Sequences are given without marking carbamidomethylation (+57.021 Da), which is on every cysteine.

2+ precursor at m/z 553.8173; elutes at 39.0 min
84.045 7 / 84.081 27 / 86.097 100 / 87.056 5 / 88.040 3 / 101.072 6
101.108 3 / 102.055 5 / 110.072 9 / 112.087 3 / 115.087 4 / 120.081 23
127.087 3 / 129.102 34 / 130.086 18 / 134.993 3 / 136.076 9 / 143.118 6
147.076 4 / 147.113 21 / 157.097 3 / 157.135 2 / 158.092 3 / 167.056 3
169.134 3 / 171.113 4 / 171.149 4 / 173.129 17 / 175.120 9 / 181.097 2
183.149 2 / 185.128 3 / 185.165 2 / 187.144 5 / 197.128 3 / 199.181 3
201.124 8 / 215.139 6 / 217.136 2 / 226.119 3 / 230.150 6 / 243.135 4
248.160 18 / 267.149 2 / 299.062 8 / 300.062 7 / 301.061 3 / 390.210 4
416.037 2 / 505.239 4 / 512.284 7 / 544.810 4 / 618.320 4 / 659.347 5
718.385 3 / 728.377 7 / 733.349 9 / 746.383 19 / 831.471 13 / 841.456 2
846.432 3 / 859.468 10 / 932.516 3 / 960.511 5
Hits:
1) [Formyl]-IRVDFSITK (moderate, 80%)
2) anything else (very weak, 20%)
Annotated peaks: immonium K-NH3 (84.08), immonium L/I (86.10), immonium D (88.04), immonium K (101.11), immonium R-NH3 (112.09), immonium F (120.08), y1-H2O (129.10), y1-NH3 (130.09), y1 (147.11), internal-SI-CO (173.13), internal-IT-CO (187.14), internal-IT-H2O (197.13), internal-SI (201.12), internal-IT (215.14), y2-H2O (230.15), y2 (248.16), b4 (512.28), precursor-H2O(2+) (544.81), b5 (659.35), a6 (718.39), b6-H2O (728.38), b6 (746.38), a7 (831.47), b7-H2O (841.46), b7 (859.47), a8 (932.52), b8 (960.51)

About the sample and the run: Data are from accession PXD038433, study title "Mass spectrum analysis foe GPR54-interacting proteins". The sample was prepared from Mus musculus. Experimental condition: strain: RAW264.7; material: macrophage cell line whole-cell lysate; time: 20 minutes; extract: anti-Gpr54 immunoprecipitation, on-bead tryptic digest. Digest: trypsin. Recorded with HCD fragmentation (instrument: Q Exactive).